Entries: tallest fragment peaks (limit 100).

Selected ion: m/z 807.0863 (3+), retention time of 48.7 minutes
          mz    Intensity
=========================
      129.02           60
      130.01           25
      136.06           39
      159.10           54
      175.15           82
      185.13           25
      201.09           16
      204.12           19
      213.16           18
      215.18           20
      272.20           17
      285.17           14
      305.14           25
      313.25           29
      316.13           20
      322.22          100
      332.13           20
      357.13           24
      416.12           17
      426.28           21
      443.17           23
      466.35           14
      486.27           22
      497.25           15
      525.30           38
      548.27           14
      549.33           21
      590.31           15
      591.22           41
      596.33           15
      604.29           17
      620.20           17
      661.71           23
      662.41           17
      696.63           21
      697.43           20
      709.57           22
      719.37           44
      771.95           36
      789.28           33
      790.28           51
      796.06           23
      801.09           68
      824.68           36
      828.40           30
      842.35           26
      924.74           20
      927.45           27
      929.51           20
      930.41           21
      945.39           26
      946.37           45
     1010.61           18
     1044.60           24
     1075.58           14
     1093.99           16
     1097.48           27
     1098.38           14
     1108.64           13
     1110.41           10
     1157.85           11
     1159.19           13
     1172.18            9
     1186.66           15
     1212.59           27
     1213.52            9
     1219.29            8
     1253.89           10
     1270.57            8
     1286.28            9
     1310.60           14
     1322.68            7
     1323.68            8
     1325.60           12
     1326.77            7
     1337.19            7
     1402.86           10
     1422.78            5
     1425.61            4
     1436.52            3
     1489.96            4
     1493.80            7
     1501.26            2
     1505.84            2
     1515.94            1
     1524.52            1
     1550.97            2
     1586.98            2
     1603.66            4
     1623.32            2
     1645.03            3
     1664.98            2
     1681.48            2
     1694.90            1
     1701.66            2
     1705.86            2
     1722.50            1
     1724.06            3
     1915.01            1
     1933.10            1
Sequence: RDATFKPDYLDGLVMHVEKGK - 99%
Mods: none
Chemical formula: C108H171N29O32S
Monoisotopic mass: 2418.2366 Da
Error: +0.2 ppm
Matched intensity: 36%
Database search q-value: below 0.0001
Observed mass: 2418.237 Da
Fragment annotation: 204.12 y2 | 332.13 y3 | 828.40 y7 | 927.45 y8 | 1097.48 y10 | 549.33 y10(2+) | 1212.59 y11 | 1325.60 y12 | 497.25 y13(3+) | 1603.66 y14 | 272.20 b2 | 591.22 b5 | 719.37 b6 | 466.35 b8(2+) | 548.27 b9(2+) | 604.29 b10(2+) | 1322.68 b11 | 661.71 b11(2+) | 930.41 b16(2+) | 1044.60 b18(2+) | 1108.64 b19(2+) | 443.17 y4-H2O | 129.02 a1 or y1-H2O | 842.35 y15-NH3(2+) or y15-H2O(2+) | 801.09 precursor-H2O(3+) | 136.06 imm Y | 1098.38 y10 13C | 1213.52 y11 13C | 1326.77 y12 13C

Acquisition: Digestion: trypsin. Fragmentation by HCD; spectra measured on Orbitrap Fusion. Fragments were measured at unit resolution, so match them within 0.5 m/z.